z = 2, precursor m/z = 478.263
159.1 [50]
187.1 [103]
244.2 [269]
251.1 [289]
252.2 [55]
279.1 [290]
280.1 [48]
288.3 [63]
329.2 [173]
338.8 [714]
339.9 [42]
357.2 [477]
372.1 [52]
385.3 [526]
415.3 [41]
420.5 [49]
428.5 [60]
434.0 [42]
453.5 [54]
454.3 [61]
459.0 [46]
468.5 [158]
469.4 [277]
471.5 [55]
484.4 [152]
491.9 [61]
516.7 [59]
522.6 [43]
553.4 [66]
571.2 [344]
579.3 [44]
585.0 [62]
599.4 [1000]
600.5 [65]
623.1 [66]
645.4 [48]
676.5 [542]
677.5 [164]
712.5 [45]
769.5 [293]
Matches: {"DAGLDVPLR": "high"}
Mods: none
Molecular formula: C41H70N12O14
Explained intensity: 56%
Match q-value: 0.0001
From protein: Uncharacterized protein (Tb07.13M20.300, Q57YB5)
Protein positions: 856-864
Measured neutral mass: 954.511 Da
Residues the ladder does not order: D1-A2, L8-R9
Fragment annotation:
159.1	a2
187.1	b2
244.2	b3
288.3	y2
329.2	a4
357.2	b4
385.3	y3
454.3	b5-H2O
469.4	precursor-H2O++
484.4	y4
553.4	b6-H2O
571.2	b6
599.4	y5
600.5	y5 13C
712.5	y6
769.5	y7

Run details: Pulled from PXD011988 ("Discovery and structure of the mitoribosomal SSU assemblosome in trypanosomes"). The sample material stems from Trypanosoma brucei brucei TREU927. Experimental condition: strain: TREU927; material: affinity-purified mitoribosomal small subunit assembly intermediate. The digesting enzyme was trypsin. Spectrometer: LTQ Orbitrap Elite. The fragment scans are low resolution (about ±0.5 m/z).